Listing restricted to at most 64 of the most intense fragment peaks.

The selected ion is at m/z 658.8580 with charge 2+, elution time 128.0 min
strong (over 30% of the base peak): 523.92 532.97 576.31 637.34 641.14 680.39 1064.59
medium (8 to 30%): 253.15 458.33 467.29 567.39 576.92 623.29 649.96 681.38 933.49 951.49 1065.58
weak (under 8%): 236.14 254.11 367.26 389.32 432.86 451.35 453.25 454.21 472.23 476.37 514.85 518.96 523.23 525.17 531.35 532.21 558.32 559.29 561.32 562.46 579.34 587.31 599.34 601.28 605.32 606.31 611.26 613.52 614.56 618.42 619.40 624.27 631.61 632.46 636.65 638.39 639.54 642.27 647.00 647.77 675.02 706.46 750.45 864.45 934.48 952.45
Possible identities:
  [+304.2071]-DFLPSSISF, high, 99%
Elemental formula: C56[13C]7H94N10[15N]2O18
Monoisotopic mass: 1315.6985 Da
Precursor mass error: +2.3 ppm
Matched intensity: 36%
Backbone bonds with an ion: 5 of 8
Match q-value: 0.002
Termini: one end was not made by the enzyme
Stretches of unproven order: D1-F2, P4-S5, S8-F9
Matched peaks:
y2-NH3	236.14
y2	253.15
b2	567.39
y6-H2O	619.40
y6	637.34
y6 M+1	638.39
parent-H2O^2	649.96
b3	680.39
b3 M+1	681.38
y7	750.45
b5	864.45
b6-H2O	933.49
b6-H2O M+1	934.48
b6	951.49
b6 M+1	952.45
b7	1064.59
b7 M+1	1065.58

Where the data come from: Sample organism: Rattus norvegicus. Conditions of this sample: strain: Sprague Dawley; material: supraoptic nucleus (neuronal cell bodies); group: treatments mixed within TMT plex: control and 48 h water deprivation; fraction: 12. Digestion: trypsin. Data were collected with CID fragmentation on Orbitrap Fusion Lumos. Low-resolution MS/MS; allow 0.5 m/z on fragment masses.